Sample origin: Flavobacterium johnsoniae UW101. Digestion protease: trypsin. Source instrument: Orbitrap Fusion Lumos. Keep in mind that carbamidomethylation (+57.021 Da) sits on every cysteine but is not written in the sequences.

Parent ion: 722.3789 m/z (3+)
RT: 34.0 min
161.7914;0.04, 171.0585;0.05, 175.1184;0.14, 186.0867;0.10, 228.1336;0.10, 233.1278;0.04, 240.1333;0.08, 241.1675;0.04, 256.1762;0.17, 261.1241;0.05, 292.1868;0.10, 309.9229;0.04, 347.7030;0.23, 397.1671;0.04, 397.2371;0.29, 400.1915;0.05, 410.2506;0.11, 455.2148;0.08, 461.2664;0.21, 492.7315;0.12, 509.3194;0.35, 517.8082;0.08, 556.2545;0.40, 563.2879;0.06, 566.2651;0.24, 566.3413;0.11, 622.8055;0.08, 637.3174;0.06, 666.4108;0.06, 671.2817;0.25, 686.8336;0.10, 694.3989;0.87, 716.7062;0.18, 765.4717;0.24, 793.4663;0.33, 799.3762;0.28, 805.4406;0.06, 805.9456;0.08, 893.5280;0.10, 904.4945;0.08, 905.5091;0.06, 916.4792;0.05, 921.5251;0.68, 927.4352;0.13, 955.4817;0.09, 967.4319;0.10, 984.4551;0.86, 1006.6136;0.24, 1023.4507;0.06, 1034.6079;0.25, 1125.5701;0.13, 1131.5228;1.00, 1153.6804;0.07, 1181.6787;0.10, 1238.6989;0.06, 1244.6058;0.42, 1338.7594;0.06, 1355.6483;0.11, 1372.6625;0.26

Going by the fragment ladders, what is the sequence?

The precursor ion (m/z 722.3789, charge 3+) has a neutral mass of 2164.115 Da.

Series: y; read from: C-terminus; start: water plus a proton (19.018):
y1 175.1184: +156.1006 = R
y? 556.2545: +381.1361 = an unresolved gap
y? 671.2817: +115.0272 = D
y? 799.3762: +128.0945 = K
y? 927.4352: +128.0590 = Q
y? 984.4551: +57.0199 = G
y? 1131.5228: +147.0677 = F
y? 1244.6058: +113.0830 = L/I
y? 1372.6625: +128.0567 = Q
MH+ - last y ion: 792.46 = an unresolved gap

The b series goes from the N-terminus, and its starting value is a proton (1.007):
b2 256.1762: +255.1689 = a gap, perhaps R + V
b4 410.2506: +154.0744 = a gap, perhaps G + P
b5 509.3194: +99.0688 = V
b6 566.3413: +57.0219 = G
b7 694.3989: +128.0576 = Q
b8 793.4663: +99.0674 = V
b9 921.5251: +128.0588 = Q
b10 1034.6079: +113.0828 = L/I
b11 1181.6787: +147.0708 = F
b12 1238.6989: +57.0202 = G

So far the sequence reads (255.1689 Da)(154.0744 Da)VGQVQLFGQKD(381.1361 Da)R, with masses in place of the unread parts. L = Leu or Ile.

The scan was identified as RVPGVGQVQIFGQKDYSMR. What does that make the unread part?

RV weighs 255.170, for the gap of 255.1689.
PG weighs 154.074, for the gap of 154.0744.
YSM weighs 381.136, for the gap of 381.1361.
Whole peptide: calculated 2164.121 Da, measured 2164.115.

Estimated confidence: almost certain, 99%
Fragment assignments:
- y1, 175.1184
- int. GQ, 186.0867
- int. QV, 228.1336
- b2, 256.1762
- b7(2+), 347.7030
- b8(2+), 397.2371
- y6(2+), 400.1915
- b4, 410.2506
- y7-H2O(2+), 455.2148
- b9(2+), 461.2664
- y8(2+), 492.7315
- b5, 509.3194
- b10(2+), 517.8082
- y4, 556.2545
- y9(2+), 566.2651
- b6, 566.3413
- y10(2+), 622.8055
- y5, 671.2817
- y11(2+), 686.8336
- b7, 694.3989
- parent-NH3(3+), 716.7062
- a8, 765.4717
- b8, 793.4663
- y6, 799.3762
- b15(2+), 805.4406
- b15(2+) isotope, 805.9456
- a9, 893.5280
- b9-NH3, 904.4945
- b9, 921.5251
- y7, 927.4352
- y17(2+), 955.4817
- y8-NH3, 967.4319
- y8, 984.4551
- a10, 1006.6136
- b10, 1034.6079
- y9, 1131.5228
- a11, 1153.6804
- b11, 1181.6787
- b12, 1238.6989
- y10, 1244.6058
- y11-NH3, 1355.6483
- y11, 1372.6625